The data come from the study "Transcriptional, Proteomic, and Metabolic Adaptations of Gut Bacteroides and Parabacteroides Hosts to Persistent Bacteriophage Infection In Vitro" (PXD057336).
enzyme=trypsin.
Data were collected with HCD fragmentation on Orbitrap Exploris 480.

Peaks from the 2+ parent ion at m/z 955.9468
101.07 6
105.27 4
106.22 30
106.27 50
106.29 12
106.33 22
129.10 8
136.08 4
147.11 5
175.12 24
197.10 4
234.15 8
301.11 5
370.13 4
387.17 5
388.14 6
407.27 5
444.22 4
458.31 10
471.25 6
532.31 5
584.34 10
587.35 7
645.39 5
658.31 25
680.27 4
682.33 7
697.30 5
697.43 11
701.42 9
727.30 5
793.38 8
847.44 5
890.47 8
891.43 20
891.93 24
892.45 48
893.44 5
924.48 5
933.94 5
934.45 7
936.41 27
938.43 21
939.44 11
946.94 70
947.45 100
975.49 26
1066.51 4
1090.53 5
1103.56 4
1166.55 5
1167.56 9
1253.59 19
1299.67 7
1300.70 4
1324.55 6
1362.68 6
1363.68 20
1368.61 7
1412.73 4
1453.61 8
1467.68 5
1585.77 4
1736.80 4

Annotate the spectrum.
175.12  y1
458.31  y4
587.35  y5
847.44  y7
975.49  y8
1090.53  y9
1253.59  y10
1368.61  y11
1467.68  y12
891.43  y15++
444.22  b4
658.31  b6
936.41  b8
1324.55  b11
1453.61  b12
727.30  b12++
1736.80  b15
946.94  prec-H2O++
947.45  prec-NH3++
101.07  immonium Q
136.08  immonium Y
891.93  y15++ M+1

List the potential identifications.
1. ETGRVDYDQMEEVALR - high

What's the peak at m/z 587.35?
Ion y5 is the peak at m/z 587.35: the last 5 residues (EVALR), charge 1+.